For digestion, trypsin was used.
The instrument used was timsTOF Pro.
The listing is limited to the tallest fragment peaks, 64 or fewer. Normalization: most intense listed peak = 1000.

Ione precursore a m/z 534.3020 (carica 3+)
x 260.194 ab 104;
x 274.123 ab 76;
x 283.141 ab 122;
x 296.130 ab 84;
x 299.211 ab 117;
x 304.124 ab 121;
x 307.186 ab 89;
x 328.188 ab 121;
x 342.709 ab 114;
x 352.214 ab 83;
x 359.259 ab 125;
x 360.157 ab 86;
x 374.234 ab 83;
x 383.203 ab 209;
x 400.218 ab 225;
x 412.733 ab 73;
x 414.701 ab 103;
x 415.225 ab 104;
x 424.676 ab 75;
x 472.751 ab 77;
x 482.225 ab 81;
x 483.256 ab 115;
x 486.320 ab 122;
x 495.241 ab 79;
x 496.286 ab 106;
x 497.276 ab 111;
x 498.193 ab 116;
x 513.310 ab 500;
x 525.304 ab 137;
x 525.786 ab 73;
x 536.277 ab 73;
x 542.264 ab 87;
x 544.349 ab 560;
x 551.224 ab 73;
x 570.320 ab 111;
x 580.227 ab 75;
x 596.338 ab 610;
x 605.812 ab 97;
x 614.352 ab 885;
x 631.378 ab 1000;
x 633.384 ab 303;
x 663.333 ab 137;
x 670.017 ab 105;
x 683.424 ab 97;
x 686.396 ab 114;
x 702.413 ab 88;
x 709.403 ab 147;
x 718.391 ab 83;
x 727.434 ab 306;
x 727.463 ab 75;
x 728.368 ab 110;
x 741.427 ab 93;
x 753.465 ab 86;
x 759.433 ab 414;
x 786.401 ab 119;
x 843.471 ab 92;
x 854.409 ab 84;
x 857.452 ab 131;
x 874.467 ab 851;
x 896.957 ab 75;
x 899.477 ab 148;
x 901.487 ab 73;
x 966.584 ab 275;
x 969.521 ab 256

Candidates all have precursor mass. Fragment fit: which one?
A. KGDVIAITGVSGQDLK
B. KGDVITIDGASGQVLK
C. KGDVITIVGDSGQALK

The peptide is KGDVITIDGASGQVLK (B).

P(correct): 99%
Assignments:
260.19: y2
283.14: b3-H2O
307.19: y6-H2O^2
328.19: int(DVI)
342.71: y7-H2O^2
359.26: y3
400.22: b4
412.73: b8-H2O^2
496.29: b5-NH3
513.31: b5
536.28: y11-NH3^2
544.35: y5
596.34: b6-H2O
614.35: b6
631.38: y6
702.41: y7
727.43: b7
741.43: y8-H2O
759.43: y8
857.45: y9-NH3
874.47: y9
899.48: b9
969.52: y10-H2O